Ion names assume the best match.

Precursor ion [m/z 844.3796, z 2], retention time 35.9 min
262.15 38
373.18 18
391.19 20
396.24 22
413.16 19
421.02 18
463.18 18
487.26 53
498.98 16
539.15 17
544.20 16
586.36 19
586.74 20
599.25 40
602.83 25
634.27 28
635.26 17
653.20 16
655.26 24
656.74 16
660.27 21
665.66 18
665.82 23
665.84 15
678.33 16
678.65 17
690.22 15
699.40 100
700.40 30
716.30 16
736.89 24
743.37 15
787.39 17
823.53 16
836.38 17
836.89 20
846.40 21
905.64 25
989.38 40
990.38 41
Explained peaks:
* 262.15 = y2+
* 391.19 = y3+
* 634.27 = y5+
* 989.38 = y8+
* 699.40 = b6+
* 373.18 = y3-H2O+
* 700.40 = b6+ isotope
Proposed sequence: VIPFQNPEEQDEGW
Est. probability: 70%

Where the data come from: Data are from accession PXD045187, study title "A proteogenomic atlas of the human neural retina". This sample is of Homo sapiens origin. Proteogenomic atlas of the healthy human neural retina, combining long-read RNA sequencing, whole-genome sequencing and shotgun proteomics to find novel transcript and protein isoforms. Neural retina from three donors without visual impairment was digested with several proteases to maximise coverage and searched against a custom database of predicted novel open reading frames. Conditions of this sample: material: neural retina; clinical group: healthy (no visual impairment). Cleavage enzyme: chymotrypsin. Which instrument? timsTOF Pro 2. Fragments were measured at unit resolution, so match them within 0.5 m/z.